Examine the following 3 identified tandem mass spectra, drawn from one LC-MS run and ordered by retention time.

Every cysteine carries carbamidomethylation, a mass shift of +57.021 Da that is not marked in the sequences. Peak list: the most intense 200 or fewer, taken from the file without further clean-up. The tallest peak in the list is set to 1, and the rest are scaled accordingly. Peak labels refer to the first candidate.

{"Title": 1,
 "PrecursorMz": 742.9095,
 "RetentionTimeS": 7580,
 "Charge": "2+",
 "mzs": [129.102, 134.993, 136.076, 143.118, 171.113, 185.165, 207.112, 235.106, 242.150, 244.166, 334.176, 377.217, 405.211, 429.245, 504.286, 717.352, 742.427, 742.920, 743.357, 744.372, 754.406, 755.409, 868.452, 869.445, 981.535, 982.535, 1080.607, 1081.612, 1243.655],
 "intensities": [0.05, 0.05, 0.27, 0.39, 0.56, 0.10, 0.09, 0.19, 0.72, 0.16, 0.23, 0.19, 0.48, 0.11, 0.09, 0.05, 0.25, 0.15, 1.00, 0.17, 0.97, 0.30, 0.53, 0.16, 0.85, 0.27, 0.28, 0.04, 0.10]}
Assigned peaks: 244.166 is y2 +PK; 429.245 is y5 +GGA; 754.406 is y8 +PEV; 868.452 is y9 +N; 981.535 is y10 +L; 1080.607 is y11 +V; 1243.655 is y12 +Y; 171.113 is b2 +AV; 242.150 is b3 +A; 405.211 is b4 +Y; 504.286 is b5 +V; 129.102 is y1-H2O; 143.118 is a2; 377.217 is a4; 207.112 is internal-AY-CO; 235.106 is internal-AY; 334.176 is internal-VAY; 136.076 is immonium Y; 755.409 is y8 iso1; 982.535 is y10 iso1; 1081.612 is y11 iso1
First choice: AVAYVLNPEVGGAPK
Chance of being right: 0.99

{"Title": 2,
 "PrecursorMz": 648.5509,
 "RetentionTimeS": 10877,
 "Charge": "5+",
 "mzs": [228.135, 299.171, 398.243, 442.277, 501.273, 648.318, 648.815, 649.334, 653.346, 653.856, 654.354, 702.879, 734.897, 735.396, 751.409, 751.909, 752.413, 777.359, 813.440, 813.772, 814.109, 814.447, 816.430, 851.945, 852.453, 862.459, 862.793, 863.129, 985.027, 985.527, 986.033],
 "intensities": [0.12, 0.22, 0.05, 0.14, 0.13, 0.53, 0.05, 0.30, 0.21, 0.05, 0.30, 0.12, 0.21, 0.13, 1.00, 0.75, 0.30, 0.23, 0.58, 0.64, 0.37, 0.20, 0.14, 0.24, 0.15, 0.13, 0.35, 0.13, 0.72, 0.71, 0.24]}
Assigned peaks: 653.346 is y10 2+; 702.879 is y11 2+ +V; 751.409 is y12 2+ +P; 501.273 is y12 3+; 985.027 is y16 2+; 813.440 is y21 3+; 862.459 is y22 3+ +F; 228.135 is b2 +VQ; 299.171 is b3 +A; 398.243 is b4 +V; 654.354 is b6 +QQ; 751.909 is y12 2+ iso1; 752.413 is y12 2+ iso2; 813.772 is y21 3+ iso1; 814.109 is y21 3+ iso2; 814.447 is y21 3+ iso3; 862.793 is y22 3+ iso1; 863.129 is y22 3+ iso2; 985.527 is y16 2+ iso1; 986.033 is y16 2+ iso2
First choice: VQAVQQFGGNIKPEQLPVELFEEQAKRR
Chance of being right: 0.90

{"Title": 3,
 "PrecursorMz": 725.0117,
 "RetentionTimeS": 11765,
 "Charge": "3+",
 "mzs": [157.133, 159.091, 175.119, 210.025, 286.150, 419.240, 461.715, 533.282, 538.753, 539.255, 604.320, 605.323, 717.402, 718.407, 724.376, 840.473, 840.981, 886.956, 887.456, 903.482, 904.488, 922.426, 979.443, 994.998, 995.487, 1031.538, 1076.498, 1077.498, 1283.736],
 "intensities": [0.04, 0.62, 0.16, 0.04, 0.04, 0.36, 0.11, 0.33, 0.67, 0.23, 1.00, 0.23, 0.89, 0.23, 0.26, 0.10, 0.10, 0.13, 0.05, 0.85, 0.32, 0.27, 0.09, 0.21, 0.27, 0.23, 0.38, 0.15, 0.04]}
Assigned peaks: 175.119 is y1 +R; 419.240 is y3 +PF; 533.282 is y4 +N; 604.320 is y5 +A; 717.402 is y6 +L; 903.482 is y7 +W; 1031.538 is y8 +Q; 159.091 is immonium W; 605.323 is y5 iso1; 718.407 is y6 iso1; 904.488 is y7 iso1
First choice: VWDQNANENAQWLANPFR
Chance of being right: 0.90

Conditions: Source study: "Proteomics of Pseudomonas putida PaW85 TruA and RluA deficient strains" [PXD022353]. Source organism: Pseudomonas putida KT2440. The sample: strain: PaW85 (KT2440 isogenic); material: whole cells; genotype: truA deletion; medium: M9 glucose + casamino acids; time: mid-log phase. The protease here was trypsin. Mass spectrometer: LTQ Orbitrap XL.